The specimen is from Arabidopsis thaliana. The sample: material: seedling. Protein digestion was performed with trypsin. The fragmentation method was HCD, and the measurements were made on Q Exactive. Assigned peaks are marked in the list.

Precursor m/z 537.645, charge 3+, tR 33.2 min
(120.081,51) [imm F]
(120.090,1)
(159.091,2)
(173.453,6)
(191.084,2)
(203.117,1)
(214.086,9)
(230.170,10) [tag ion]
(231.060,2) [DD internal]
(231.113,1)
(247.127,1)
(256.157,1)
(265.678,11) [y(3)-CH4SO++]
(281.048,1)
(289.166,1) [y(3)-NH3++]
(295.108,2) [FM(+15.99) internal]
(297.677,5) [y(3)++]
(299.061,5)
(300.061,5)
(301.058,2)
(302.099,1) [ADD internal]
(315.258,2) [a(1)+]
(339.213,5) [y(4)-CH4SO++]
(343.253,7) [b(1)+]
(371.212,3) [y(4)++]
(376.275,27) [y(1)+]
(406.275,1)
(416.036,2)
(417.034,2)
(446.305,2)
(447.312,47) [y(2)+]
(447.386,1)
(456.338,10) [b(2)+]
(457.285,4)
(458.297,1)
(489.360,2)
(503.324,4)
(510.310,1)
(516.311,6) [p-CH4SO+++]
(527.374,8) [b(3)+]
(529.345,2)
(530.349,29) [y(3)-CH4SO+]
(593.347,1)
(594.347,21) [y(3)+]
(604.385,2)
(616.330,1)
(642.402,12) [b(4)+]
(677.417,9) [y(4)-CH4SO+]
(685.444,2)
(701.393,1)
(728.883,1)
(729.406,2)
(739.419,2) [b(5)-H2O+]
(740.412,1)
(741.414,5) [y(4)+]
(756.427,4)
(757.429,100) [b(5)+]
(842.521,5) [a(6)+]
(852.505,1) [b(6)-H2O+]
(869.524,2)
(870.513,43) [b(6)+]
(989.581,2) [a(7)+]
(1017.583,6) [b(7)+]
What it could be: {"(+229.16)-LLADDLFM(+15.99)AK(+229.16)": 0.99}
Modifications: a TMT 6/10/11-plex tag on the N-terminus, oxidation on M8 and a TMT 6/10/11-plex tag on K10
Chemical formula: C68[13C]8H125N13[15N]2O20S
Intensity explained: 85%
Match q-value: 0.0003
Neutral mass: 1609.913 Da
Order not shown by the fragments: none